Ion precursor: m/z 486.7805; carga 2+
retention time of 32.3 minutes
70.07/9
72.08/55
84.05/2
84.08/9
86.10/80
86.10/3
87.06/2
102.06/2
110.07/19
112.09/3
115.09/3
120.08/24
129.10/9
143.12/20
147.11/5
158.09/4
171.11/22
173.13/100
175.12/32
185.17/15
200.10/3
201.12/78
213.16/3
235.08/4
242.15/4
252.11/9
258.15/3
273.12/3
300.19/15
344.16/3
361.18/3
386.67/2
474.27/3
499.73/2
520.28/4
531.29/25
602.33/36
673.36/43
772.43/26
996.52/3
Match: SLVAAGLADR
P(correct): 0.99
Next best: none
PTMs: none
Molecular formula: C41H73N13O14
Theoretical neutral mass: 971.5400 Da
Error: +6.6 ppm
Explained intensity: 83%
From protein: S-adenosylmethionine synthase (metK, Q54F07)
Location: 291-300
Protein's organism: Dictyostelium discoideum
Neutral mass: 971.546 Da
Residues whose order the peaks leave open: S1-L2, A8-D9
Fragment ions:
ion	m/z
a2+	173.13
imm. L/I	86.10
b2+	201.12
imm. V	72.08
y7+	673.36
y6+	602.33
y1+	175.12
y8+	772.43
y5+	531.29
internal VA	171.11
internal VA-CO	143.12
internal LV-CO	185.17
b3+	300.19
internal VAA	242.15
y1-NH3+	158.09
y3-NH3+	344.16
y3+	361.18
imm. R-NH3	112.09
internal LV	213.16
y4+	474.27
y2-NH3+	273.12
internal AAG	200.10

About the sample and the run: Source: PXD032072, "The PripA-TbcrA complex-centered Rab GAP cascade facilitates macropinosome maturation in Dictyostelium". This sample is of Dictyostelium discoideum origin. Proteins were digested with trypsin. Tandem mass spectra were obtained on Q Exactive by means of HCD fragmentation.